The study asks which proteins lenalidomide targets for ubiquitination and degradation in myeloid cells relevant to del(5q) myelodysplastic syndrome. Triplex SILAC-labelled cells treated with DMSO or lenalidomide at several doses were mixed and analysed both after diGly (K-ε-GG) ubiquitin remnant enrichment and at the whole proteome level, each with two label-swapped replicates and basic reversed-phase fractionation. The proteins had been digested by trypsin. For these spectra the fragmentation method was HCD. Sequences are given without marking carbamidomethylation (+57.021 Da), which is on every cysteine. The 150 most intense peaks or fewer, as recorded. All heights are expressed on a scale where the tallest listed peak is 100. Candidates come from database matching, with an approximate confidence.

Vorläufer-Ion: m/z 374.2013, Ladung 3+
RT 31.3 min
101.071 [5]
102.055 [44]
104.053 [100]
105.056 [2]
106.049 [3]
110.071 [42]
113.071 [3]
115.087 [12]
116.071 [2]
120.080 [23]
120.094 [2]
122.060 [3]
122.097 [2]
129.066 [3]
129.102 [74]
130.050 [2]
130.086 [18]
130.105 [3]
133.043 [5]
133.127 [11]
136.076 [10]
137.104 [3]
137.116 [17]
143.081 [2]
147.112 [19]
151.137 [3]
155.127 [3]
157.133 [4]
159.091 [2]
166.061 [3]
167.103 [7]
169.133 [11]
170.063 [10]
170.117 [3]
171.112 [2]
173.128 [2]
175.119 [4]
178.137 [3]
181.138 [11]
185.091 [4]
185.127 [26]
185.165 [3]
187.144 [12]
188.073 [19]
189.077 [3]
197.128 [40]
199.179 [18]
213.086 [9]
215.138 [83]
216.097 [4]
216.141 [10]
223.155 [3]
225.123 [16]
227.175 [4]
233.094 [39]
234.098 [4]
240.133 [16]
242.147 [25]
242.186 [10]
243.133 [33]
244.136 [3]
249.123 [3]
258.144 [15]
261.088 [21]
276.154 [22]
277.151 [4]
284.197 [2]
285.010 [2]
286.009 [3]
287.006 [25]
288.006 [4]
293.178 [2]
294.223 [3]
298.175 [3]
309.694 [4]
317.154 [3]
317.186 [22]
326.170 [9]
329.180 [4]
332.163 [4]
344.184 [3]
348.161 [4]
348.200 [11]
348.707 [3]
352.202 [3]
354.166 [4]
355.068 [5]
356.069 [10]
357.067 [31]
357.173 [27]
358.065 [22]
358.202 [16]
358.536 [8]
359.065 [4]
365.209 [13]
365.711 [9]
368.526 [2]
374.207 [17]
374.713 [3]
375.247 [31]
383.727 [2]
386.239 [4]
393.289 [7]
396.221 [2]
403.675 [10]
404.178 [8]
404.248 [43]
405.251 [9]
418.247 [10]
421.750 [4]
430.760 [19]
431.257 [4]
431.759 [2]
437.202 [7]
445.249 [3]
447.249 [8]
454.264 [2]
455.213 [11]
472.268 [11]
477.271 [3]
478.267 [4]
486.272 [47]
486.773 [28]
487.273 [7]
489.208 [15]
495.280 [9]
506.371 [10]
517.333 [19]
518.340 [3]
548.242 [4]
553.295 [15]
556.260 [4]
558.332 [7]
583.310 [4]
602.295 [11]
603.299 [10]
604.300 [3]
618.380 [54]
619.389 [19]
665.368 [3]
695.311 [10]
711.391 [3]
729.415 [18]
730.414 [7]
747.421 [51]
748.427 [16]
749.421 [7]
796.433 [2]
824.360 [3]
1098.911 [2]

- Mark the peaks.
  102.06 imm E, 104.05 imm M, 105.06 imm M 13C, 129.10 y1-H2O, 130.09 y1-NH3, 130.11 y1-H2O 13C, 147.11 y1, 233.09 a2, 234.10 a2 13C, 258.14 y2-H2O, 261.09 b2, 276.15 y2, 309.69 y5++, 365.21 y6-H2O++, 365.71 y6-H2O++ 13C, 368.53 parent-NH3+++, 386.24 y3-H2O, 404.25 y3, 405.25 y3 13C, 421.75 y7-H2O++, 430.76 y7++, 431.26 y7++ 13C, 431.76 y7++ 13C2, 486.27 y8-H2O++, 486.77 y8-H2O++ 13C, 487.27 y8-H2O++ 13C2, 495.28 y8++, 517.33 y4, 518.34 y4 13C, 618.38 y5, 619.39 y5 13C, 729.42 y6-H2O, 730.41 y6-H2O 13C, 747.42 y6, 748.43 y6 13C

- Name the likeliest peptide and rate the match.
  MELETIKEK [very high, 99%]

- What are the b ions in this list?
  b2.